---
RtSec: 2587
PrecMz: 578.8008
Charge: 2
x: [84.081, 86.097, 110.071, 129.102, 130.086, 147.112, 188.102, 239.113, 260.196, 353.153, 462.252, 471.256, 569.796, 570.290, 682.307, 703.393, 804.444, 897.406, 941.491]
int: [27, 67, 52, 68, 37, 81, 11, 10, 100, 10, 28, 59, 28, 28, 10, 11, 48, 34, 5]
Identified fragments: 147.112 is y_1; 260.196 is y_2; 703.393 is y_6; 804.444 is y_7; 941.491 is y_8; 471.256 is y_8++; 353.153 is b_3; 897.406 is b_8; 129.102 is y_1-H2O; 130.086 is y_1-NH3; 462.252 is y_8-H2O++; 188.102 is a_2; 569.796 is prec-H2O++; 570.290 is prec-NH3++; 239.113 is int TH; 84.081 is imm. K-NH3; 86.097 is imm. L/I; 110.071 is imm. H
Top candidate: NTHTTINDIK, near certain, 99%
Mods: none; Error: -1.2 ppm; Cleavages seen: 5 of 9; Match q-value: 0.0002; Protein: Zinc chelation protein SecC (PP_5491, A0A140FW45); Organism: Pseudomonas putida; Precursor neutral mass: 1155.587 Da

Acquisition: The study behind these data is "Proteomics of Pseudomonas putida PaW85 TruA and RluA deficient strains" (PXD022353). Organism of origin: Pseudomonas putida KT2440. Conditions of this sample: strain: PaW85 (KT2440 isogenic); material: whole cells; genotype: rluA deletion; medium: M9 glucose + casamino acids; time: mid-log phase. Proteolytic enzyme: trypsin. Source instrument: LTQ Orbitrap XL.